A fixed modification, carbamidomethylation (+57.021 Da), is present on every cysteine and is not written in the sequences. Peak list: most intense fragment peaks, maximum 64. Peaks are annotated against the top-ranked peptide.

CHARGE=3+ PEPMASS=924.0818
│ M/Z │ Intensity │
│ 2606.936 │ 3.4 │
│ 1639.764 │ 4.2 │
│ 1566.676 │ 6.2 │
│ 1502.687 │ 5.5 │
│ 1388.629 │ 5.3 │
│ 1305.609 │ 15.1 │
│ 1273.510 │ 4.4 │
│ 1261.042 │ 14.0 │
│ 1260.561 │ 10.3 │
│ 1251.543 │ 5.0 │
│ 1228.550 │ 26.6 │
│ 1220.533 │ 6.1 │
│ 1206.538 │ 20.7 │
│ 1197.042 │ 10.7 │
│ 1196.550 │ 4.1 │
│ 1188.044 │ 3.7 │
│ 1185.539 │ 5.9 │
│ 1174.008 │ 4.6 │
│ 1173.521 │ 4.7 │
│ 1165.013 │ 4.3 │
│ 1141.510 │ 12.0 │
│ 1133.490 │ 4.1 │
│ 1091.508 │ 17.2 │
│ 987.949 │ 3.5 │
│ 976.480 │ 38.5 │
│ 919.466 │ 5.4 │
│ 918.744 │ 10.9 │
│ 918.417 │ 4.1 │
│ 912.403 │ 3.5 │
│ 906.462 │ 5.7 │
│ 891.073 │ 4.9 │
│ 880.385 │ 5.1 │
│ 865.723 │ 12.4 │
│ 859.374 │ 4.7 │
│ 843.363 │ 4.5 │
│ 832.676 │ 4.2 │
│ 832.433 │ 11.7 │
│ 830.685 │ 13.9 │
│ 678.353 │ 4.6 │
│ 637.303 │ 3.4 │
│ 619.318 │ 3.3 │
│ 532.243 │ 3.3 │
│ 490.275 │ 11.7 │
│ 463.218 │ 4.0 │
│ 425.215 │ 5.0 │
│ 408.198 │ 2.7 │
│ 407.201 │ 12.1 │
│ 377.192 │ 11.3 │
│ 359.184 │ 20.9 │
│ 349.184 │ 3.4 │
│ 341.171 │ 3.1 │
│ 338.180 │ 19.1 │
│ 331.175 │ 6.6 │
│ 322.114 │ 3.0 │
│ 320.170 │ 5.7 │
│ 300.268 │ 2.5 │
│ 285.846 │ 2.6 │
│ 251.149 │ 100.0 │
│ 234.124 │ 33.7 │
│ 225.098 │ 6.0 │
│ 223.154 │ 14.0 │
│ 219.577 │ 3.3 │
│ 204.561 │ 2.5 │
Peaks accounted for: 377.192 [y(2) +W[+15.9949]R]; 490.275 [y(3) +I]; 619.318 [y(4) +E]; 832.433 [y(7) +GGV]; 919.466 [y(8) +S]; 976.480 [y(9) +G]; 1091.508 [y(10) +D]; 1206.538 [y(11) +D]; 1305.609 [y(12) +V]; 1173.521 [y(21)^2+]; 1260.561 [y(23)^2+ +SS]; 251.149 [b(2) +LH]; 338.180 [b(3) +S]; 425.215 [b(4) +S]; 1220.533 [b(11)]; 359.184 [y(2)-18]; 1165.013 [y(21)-17^2+]; 1251.543 [y(23)-18^2+]; 320.170 [b(3)-18]; 407.201 [b(4)-18]; 223.154 [a(2)]; 918.417 [p-17^3+]; 225.098 [HS internal]; 408.198 [AAQH internal]; 918.744 [p-17^3+ iso1]
Likeliest peptide: LHSSPQM[+31.9898]AAQHNMVDDGSGGVEIW[+15.9949]R - 0.40

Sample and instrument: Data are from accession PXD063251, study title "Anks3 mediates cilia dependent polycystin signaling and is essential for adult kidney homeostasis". The sample comes from Mus musculus. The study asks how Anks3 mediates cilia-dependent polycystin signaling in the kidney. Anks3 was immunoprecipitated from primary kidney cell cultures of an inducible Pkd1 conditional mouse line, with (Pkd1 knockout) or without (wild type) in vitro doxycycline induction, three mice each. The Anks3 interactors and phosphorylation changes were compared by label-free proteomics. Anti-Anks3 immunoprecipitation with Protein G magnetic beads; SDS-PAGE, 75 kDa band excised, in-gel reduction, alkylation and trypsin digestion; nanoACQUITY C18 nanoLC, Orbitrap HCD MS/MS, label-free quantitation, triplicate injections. Experimental condition: strain: Pkd1 flox/flox; Pax8rtTA; TetOCre; material: primary kidney cell culture; extract: anti-Anks3 immunoprecipitate, 75 kDa gel band. Digestion: trypsin. Instrument used: Q Exactive Plus.